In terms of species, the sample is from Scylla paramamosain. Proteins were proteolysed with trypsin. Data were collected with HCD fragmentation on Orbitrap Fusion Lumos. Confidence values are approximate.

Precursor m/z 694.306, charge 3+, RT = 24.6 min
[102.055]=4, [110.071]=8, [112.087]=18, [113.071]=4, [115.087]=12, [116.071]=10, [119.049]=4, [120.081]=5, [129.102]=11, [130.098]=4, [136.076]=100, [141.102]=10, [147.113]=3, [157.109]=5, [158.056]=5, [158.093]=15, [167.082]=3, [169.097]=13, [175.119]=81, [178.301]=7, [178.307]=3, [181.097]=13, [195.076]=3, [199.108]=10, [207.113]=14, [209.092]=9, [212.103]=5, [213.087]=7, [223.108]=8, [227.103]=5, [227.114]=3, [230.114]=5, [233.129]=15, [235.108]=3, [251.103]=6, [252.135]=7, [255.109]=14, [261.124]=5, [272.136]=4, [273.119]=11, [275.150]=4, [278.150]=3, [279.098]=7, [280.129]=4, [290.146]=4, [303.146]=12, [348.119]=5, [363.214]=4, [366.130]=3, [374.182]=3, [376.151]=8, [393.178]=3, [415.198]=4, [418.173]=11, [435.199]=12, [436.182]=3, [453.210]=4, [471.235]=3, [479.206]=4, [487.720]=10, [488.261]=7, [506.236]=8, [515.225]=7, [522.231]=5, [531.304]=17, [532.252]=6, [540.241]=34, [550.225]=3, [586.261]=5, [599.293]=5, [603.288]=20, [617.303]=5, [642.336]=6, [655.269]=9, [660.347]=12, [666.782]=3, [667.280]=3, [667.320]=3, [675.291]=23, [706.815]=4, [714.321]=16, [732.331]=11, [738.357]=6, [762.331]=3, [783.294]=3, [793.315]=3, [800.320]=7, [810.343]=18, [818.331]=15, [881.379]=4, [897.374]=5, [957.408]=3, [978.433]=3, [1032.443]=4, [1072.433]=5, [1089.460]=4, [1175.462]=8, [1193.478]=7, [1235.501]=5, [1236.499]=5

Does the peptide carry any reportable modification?
No, nothing to report.

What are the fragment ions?
175.119 y1, 290.146 y2, 453.210 y3, 540.241 y4, 655.269 y5, 818.331 y6, 487.720 y7++, 1089.460 y8, 675.291 y10++, 227.103 b2, 617.303 b5, 732.331 b6, 415.198 b7++, 157.109 y1-H2O, 158.093 y1-NH3, 272.136 y2-H2O, 273.119 y2-NH3, 435.199 y3-H2O, 436.182 y3-NH3, 522.231 y4-H2O, 800.320 y6-H2O, 957.408 y7-NH3, 479.206 y7-NH3++, 1072.433 y8-NH3, 1235.501 y9-NH3, 666.782 y10-NH3++, 209.092 b2-H2O, 280.129 b3-H2O, 599.293 b5-H2O, 714.321 b6-H2O, 762.331 b12-H2O++, 102.055 a1, 199.108 a2, 141.102 internal PA-CO, 169.097 internal PA, 207.113 internal AY-CO, 213.087 internal DP, 223.108 internal SY-CO, 233.129 internal PY-CO, 235.108 internal AY, 251.103 internal SY, 261.124 internal PY, 279.098 internal YD, 348.119 internal YDS-H2O, 366.130 internal YDS, 376.151 internal DPY, 488.261 internal PAYR, 506.236 internal AYRD, 532.252 internal YRDP, 550.225 internal DRYD, 603.288 internal PAYRD, 810.343 internal PYDRYD, 112.087 R-NH3 immonium, 136.076 Y immonium, 667.280 y10-NH3++ isotope, 1236.499 y9-NH3 isotope

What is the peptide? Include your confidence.
EPAYRDPYDRYDSYDR (high)

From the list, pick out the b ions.
b2, b5, b6 and b7.

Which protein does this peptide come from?
RRM domain-containing protein (O3P69_016372, A0AAW0TDX0), residues 178 to 193.